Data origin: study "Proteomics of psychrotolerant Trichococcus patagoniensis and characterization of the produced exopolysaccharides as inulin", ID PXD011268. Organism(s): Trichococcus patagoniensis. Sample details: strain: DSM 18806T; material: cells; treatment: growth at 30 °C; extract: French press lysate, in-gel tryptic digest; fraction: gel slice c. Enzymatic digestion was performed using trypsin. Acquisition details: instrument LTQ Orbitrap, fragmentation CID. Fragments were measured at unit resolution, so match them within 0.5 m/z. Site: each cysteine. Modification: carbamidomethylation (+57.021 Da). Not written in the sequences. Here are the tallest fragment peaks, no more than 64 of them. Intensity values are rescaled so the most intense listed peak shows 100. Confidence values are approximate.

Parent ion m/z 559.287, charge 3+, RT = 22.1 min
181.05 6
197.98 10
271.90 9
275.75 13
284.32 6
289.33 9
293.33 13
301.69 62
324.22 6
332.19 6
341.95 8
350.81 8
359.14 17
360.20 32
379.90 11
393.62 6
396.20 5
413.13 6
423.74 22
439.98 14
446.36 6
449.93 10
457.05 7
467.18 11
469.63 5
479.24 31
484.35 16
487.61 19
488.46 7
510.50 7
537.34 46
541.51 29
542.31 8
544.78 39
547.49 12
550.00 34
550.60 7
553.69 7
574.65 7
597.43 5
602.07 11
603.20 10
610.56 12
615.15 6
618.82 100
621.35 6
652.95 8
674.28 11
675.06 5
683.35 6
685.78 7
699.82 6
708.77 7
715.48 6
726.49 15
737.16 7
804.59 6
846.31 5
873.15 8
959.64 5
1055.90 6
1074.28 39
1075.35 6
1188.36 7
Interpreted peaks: y3+ at 360.20; y5+ at 602.07; y5++ at 301.69; y6++ at 359.14; y7+ at 846.31; y7++ at 423.74; y8++ at 487.61; y9++ at 537.34; y10++ at 618.82; y12++ at 726.49; y12+++ at 484.35; b4+ at 439.98; b9+ at 1074.28; b10+ at 1188.36; y2-NH3+ at 271.90; y3-H2O+ at 341.95; b9+ M+1 at 1075.35
Sequence: [Gln->pyro-Glu]-QLSQYVKEDNKANR
P(correct): 99%
PTMs: cyclisation to pyroglutamate on the N-terminus
Elemental formula: C71H114N22O25
Monoisotopic mass: 1674.8325 Da
Matched intensity: 48%
Cleavages seen: 9 of 13
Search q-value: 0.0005
Protein match: Pseudouridine synthase (C8U37_12715, A0A2T5I9Y5)
Location: 139-152
Protein's organism: Trichococcus patagoniensis
Precursor neutral mass: 1674.839 Da
Residues the ladder does not order: Q1-L2, S3-Q4, A12-R14